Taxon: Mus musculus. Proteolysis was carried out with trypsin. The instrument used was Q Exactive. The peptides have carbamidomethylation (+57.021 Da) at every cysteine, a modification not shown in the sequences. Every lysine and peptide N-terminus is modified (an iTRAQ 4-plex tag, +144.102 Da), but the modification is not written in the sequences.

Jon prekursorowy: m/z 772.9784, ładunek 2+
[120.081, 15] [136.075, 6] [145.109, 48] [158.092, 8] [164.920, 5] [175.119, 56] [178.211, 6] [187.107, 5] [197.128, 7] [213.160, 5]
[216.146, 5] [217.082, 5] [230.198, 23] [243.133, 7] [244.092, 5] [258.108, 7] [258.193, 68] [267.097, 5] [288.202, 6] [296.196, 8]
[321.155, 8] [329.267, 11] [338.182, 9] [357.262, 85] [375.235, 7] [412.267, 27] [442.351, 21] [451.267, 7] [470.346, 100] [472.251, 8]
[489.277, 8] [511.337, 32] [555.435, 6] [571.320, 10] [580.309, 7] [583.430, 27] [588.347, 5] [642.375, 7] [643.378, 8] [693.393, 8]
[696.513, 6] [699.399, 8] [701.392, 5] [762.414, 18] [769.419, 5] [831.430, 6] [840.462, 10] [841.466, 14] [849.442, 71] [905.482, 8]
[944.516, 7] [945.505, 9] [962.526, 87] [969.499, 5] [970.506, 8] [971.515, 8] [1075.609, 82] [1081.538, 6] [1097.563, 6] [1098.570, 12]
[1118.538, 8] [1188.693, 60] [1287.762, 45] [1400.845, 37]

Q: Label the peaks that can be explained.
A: 175.119 [y1], 288.202 [y2], 375.235 [y3], 489.277 [y4], 588.347 [y5], 762.414 [y7], 849.442 [y8], 962.526 [y9], 1075.609 [y10], 1188.693 [y11], 1287.762 [y12], 258.193 [b1], 357.262 [b2], 470.346 [b3], 583.430 [b4], 696.513 [b5], 158.092 [y1-NH3], 472.251 [y4-NH3], 571.320 [y5-NH3], 831.430 [y8-H2O], 944.516 [y9-H2O], 945.505 [y9-NH3], 230.198 [a1], 329.267 [a2], 442.351 [a3], 555.435 [a4], 187.107 [internal SV], 213.160 [internal VL], 145.109 [cleaved tag]

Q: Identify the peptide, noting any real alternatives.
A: LVLLLSSSVNSLR
P(correct): 0.99